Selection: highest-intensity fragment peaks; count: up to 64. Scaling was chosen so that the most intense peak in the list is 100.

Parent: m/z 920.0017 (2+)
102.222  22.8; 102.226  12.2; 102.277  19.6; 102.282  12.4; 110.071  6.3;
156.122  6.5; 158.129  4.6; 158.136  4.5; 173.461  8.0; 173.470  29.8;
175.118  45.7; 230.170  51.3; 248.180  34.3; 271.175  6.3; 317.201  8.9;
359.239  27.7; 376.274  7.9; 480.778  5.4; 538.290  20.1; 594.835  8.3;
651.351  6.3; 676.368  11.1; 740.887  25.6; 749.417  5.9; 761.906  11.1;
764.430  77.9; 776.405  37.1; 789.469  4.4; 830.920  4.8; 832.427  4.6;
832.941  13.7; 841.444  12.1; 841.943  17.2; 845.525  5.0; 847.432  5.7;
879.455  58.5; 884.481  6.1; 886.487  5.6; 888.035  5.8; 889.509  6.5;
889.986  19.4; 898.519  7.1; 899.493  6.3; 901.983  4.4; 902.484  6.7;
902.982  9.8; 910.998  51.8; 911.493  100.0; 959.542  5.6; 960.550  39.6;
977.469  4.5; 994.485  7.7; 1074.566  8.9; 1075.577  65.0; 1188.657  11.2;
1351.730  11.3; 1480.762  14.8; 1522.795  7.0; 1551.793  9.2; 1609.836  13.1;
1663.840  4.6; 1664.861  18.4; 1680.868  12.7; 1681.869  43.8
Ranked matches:
  (tmt)-SGNK(tmt)DDLYEALR (secure)
Mods: a TMT 6/10/11-plex tag on the N-terminus and a TMT 6/10/11-plex tag on K4
Mass error: -2.8 ppm
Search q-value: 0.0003
Protein match: Uncharacterized protein (CTHT_0060540, G0SF23)
Taxon: Chaetomium thermophilum
Observed mass: 1837.989 Da
What each peak is:
102.222  22.8 ?; 102.226  12.2 ?; 102.277  19.6 ?; 102.282  12.4 ?; 110.071  6.3 ?;
156.122  6.5 ?; 158.129  4.6 ?; 158.136  4.5 ?; 173.461  8.0 ?; 173.470  29.8 ?;
175.118  45.7 y1; 230.170  51.3 whole tag; 248.180  34.3 ?; 271.175  6.3 y2-NH3; 317.201  8.9 b1;
359.239  27.7 y3; 376.274  7.9 ?; 480.778  5.4 ?; 538.290  20.1 b6^2; 594.835  8.3 b7^2;
651.351  6.3 y5; 676.368  11.1 b8^2; 740.887  25.6 b9^2; 749.417  5.9 ?; 761.906  11.1 y11^2;
764.430  77.9 y6; 776.405  37.1 b10^2; 789.469  4.4 ?; 830.920  4.8 ?; 832.427  4.6 ?;
832.941  13.7 b11^2; 841.444  12.1 ?; 841.943  17.2 ?; 845.525  5.0 b4; 847.432  5.7 ?;
879.455  58.5 y7; 884.481  6.1 ?; 886.487  5.6 ?; 888.035  5.8 ?; 889.509  6.5 ?;
889.986  19.4 ?; 898.519  7.1 ?; 899.493  6.3 ?; 901.983  4.4 ?; 902.484  6.7 ?;
902.982  9.8 ?; 910.998  51.8 precursor-H2O^2; 911.493  100.0 precursor-NH3^2; 959.542  5.6 ?; 960.550  39.6 b5;
977.469  4.5 y8-NH3; 994.485  7.7 y8; 1074.566  8.9 ?; 1075.577  65.0 b6; 1188.657  11.2 b7;
1351.730  11.3 b8; 1480.762  14.8 b9; 1522.795  7.0 y11; 1551.793  9.2 b10; 1609.836  13.1 ?;
1663.840  4.6 ?; 1664.861  18.4 b11; 1680.868  12.7 ?; 1681.869  43.8 ?

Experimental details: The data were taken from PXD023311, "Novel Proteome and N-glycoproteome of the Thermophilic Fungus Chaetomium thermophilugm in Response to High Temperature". The sample was prepared from Thermochaetoides thermophila. Sample conditions: strain: CGMCC 3.17990; material: mycelium; medium: CCM medium; time: 3 days growth; temperature: 30, 50 and 55 °C mixed in one TMT set; fraction: 18. The digestion used trypsin. Tandem mass spectra were obtained on Q Exactive Plus by means of HCD fragmentation.